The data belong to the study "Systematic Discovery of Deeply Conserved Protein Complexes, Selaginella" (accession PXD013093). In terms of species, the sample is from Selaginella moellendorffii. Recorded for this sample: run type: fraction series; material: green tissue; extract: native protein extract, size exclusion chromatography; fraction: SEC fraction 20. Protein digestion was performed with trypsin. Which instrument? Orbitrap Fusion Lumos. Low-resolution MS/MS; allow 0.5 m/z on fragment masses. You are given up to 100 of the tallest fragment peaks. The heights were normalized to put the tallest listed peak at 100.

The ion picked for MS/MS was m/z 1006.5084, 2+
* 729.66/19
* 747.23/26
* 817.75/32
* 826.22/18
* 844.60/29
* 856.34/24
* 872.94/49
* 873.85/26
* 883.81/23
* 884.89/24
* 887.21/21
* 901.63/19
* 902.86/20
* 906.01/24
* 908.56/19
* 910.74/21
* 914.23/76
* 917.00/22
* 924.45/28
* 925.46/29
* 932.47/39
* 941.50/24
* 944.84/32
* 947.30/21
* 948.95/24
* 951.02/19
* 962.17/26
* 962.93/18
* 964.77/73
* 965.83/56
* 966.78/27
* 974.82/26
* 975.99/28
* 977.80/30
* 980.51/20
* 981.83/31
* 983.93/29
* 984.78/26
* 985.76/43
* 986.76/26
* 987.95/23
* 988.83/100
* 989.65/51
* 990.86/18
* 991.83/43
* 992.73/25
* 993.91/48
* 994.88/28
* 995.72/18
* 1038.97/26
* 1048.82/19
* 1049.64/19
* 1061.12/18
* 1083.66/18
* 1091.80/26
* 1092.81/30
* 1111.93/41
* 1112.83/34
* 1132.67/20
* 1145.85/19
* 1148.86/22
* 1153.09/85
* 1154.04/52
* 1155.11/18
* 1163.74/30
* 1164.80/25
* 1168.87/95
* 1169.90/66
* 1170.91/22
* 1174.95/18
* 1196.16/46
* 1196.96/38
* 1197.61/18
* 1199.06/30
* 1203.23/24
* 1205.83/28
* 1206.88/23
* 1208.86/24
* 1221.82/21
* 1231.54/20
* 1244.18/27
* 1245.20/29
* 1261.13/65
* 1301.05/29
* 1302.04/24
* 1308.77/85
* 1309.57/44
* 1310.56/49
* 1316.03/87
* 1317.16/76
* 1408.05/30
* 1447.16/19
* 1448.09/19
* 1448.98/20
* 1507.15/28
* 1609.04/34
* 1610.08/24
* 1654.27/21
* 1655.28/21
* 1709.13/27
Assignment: LAM[Oxidation]FSMFGFFTQAIVTGK [50%]; else LAMFSM[Oxidation]FGFFTQAIVTGK [40%]
From protein: Chlorophyll a-b binding protein, chloroplastic (Lhcb2-1, D8SUF1); Position in protein: 221-238; Protein's organism: Selaginella moellendorffii; Observed mass: 2011.002 Da
Assigned peaks under the best match: [(1168.87, "y11"), (1316.03, "y12"), (1317.16, "y12 M+1"), (964.77, "y9"), (1169.90, "y11 M+1"), (965.83, "y9 M+1"), (1111.93, "y10"), (1609.04, "b14"), (1112.83, "y10 M+1"), (817.75, "y8"), (844.60, "b7"), (1610.08, "b14 M+1"), (901.63, "b8")]